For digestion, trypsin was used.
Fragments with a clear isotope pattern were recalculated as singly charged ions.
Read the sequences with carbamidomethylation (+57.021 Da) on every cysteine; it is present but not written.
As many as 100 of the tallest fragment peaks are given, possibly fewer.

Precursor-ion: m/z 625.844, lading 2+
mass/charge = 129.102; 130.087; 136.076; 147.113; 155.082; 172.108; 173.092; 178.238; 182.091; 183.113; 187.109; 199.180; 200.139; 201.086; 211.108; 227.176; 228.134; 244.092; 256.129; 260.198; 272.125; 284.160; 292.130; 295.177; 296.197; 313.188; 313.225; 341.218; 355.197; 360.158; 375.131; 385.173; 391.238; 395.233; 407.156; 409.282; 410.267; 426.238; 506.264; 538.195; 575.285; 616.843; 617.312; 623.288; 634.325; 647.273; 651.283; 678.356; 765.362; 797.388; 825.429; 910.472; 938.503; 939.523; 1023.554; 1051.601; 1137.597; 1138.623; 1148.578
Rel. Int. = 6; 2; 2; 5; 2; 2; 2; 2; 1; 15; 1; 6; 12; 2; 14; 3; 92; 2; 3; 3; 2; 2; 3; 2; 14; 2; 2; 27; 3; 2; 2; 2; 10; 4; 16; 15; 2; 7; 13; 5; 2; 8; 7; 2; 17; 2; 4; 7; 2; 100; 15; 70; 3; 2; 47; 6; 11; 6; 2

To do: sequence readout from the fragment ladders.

The precursor sits at m/z 625.844 with charge 2+, so the neutral mass is 1249.673 Da.

From a start of water plus a proton (19.018), the y ions read from the C-terminal end:
y1 147.113: +128.095 = K
y2 260.198: +113.085 = L/I
y3 391.238: +131.040 = M
y4 506.264: +115.026 = D
y5 634.325: +128.061 = Q
y6 797.388: +163.063 = Y
y7 910.472: +113.084 = L/I
y8 1023.554: +113.082 = L/I
y9 1137.597: +114.043 = N
Delta (MH+ - last y): 113.08 = L/I

b ladder (N-terminus first), start = proton (1.007):
b2 228.134: +227.127 = a gap that fits A + R, or L/I + N, or Q + V (order open)
b3 341.218: +113.084 = L/I

Answer: the peptide is LNLLYQDMLK, with calculated mass 1249.674 Da. The ladders do not distinguish L from I.

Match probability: 99%
Ions assigned: {"129.102": "y1-H2O+", "130.087": "y1-NH3+", "136.076": "immonium Y", "147.113": "y1+", "199.180": "LL-CO internal", "200.139": "a2+", "211.108": "b2-NH3+", "227.176": "LL internal", "228.134": "b2+", "244.092": "QD internal", "260.198": "y2+", "292.130": "YQ internal", "313.225": "a3+", "341.218": "b3+", "360.158": "DML internal", "375.131": "QDM internal", "391.238": "y3+", "407.156": "YQD internal", "506.264": "y4+", "538.195": "YQDM internal", "616.843": "p-H2O++", "634.325": "y5+", "797.388": "y6+", "910.472": "y7+", "1023.554": "y8+", "1137.597": "y9+"}